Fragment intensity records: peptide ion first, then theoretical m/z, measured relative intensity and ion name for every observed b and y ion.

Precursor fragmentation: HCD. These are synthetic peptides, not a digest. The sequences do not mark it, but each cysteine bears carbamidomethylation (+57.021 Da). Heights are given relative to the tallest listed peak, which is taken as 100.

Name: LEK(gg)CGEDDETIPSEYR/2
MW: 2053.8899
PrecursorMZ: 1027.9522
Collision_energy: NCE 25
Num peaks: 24
175.119 2 y1
338.182 5 y2
467.225 1 y3
485.272 12 b3
554.257 3 y4
645.302 4 b4
651.310 100 y5
702.324 1 b5
764.394 7 y6
831.367 3 b6
865.441 5 y7
906.889 21 y14²⁺
946.393 3 b7
971.410 6 y15²⁺
994.484 4 y8
1061.420 3 b8
1109.511 4 y9
1190.463 3 b9
1224.538 6 y10
1291.511 5 b10
1353.580 2 y11
1404.595 36 b11
1410.602 10 y12
1570.633 9 y13

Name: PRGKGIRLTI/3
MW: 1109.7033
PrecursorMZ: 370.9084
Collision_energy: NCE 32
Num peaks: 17
127.584 2 b2²⁺
132.102 67 y1
220.142 22 b4²⁺
233.150 14 y2
248.653 12 b5²⁺
254.161 33 b2
311.183 10 b3
383.246 100 b7²⁺
439.278 24 b4
439.788 20 b8²⁺
490.312 45 b9²⁺
496.299 11 b5
502.335 39 y4
507.333 7 y9²⁺
609.383 10 b6
615.419 15 y5
672.440 61 y6

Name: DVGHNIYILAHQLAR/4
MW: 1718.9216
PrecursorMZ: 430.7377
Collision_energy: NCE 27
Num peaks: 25
175.119 6 y1
215.103 13 b2
246.156 4 y2
270.164 1 y7³⁺
312.682 40 y5²⁺
348.201 32 y6²⁺
359.240 12 y3
404.743 52 y7²⁺
409.183 3 b4
461.285 50 y8²⁺
483.609 11 y12³⁺
487.299 31 y4
502.616 100 y13³⁺
523.226 15 b5
535.639 3 y14³⁺
542.817 31 y9²⁺
599.359 10 y10²⁺
624.358 32 y5
636.310 25 b6
656.380 26 y11²⁺
695.395 38 y6
799.373 6 b7
808.479 22 y7
921.563 5 y8
1084.626 6 y9

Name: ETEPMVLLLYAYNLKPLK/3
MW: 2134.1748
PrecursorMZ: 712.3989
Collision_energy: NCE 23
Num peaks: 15
231.098 5 b2
357.250 3 y3
360.140 2 b3
555.321 3 y9²⁺
611.863 5 y10²⁺
668.405 11 y11²⁺
724.947 35 y12²⁺
774.482 20 y13²⁺
840.002 10 y14²⁺
875.535 2 y7
888.528 100 y15²⁺
946.572 2 y8
953.050 17 y16²⁺
1003.573 2 y17²⁺
1109.635 2 y9

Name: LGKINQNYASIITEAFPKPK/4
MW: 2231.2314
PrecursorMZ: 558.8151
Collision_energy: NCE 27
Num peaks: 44
147.113 11 y1
171.113 9 b2
235.160 6 y4²⁺
244.166 34 y2
299.208 7 b3
308.694 4 y5²⁺
327.700 6 b6²⁺
344.213 3 y6²⁺
372.261 5 y3
384.722 20 b7²⁺
408.734 6 y7²⁺
412.292 5 b4
459.258 27 y8²⁺
466.253 21 b8²⁺
469.313 66 y4
501.772 8 b9²⁺
515.800 50 y9²⁺
526.335 5 b5
545.288 20 b10²⁺
572.342 21 y10²⁺
601.830 6 b11²⁺
615.858 94 y11²⁺
645.351 4 y17³⁺
651.377 100 y12²⁺
654.393 18 b6
687.419 43 y6
688.049 6 y18³⁺
696.049 5 b19³⁺
707.056 36 y19³⁺
708.896 7 b13²⁺
732.909 33 y13²⁺
768.436 31 b7
773.417 7 b14²⁺
789.930 13 y14²⁺
808.936 3 b15²⁺
816.461 37 y7
917.509 73 y8
931.500 6 b8
1002.537 4 b9
1030.593 29 y9
1089.569 8 b10
1143.677 2 y10
1202.653 5 b11
1230.709 3 y11

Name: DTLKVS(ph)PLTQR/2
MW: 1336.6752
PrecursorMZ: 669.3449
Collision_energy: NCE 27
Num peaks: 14
175.119 89 y1
217.082 17 b2
303.178 7 y2
330.166 11 b3
404.225 15 y3
458.261 20 b4
504.766 35 y8²⁺
557.329 36 b5
561.308 23 y9²⁺
611.831 67 y10²⁺
614.362 100 y5
781.360 45 y6
880.429 48 y7
1008.524 15 y8

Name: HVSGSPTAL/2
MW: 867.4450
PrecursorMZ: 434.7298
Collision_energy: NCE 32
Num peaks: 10
132.102 100 y1
203.139 36 y2
237.135 46 b2
324.167 15 b3
333.664 3 b7²⁺
381.188 4 b4
468.220 67 b5
565.273 3 b6
666.321 21 b7
737.358 30 b8